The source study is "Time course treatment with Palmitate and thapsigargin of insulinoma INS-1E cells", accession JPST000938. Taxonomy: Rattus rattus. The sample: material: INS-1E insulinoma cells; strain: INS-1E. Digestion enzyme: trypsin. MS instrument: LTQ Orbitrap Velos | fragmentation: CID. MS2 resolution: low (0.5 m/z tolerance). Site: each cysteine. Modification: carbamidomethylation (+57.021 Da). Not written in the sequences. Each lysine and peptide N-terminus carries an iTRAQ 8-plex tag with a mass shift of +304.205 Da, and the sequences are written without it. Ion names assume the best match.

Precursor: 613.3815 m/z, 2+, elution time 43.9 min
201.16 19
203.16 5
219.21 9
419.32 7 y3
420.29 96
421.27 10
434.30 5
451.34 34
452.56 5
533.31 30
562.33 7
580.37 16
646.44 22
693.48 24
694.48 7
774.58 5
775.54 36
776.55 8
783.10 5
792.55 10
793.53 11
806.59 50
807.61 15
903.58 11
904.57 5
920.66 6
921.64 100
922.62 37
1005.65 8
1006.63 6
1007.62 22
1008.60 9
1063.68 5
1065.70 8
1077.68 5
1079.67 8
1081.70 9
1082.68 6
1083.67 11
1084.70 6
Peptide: LLYLPFR
Match probability: 0.80
Lower-ranked matches: IYIILMR 0.10
The fragments do not clearly separate these candidates.
Observed mass: 1224.748 Da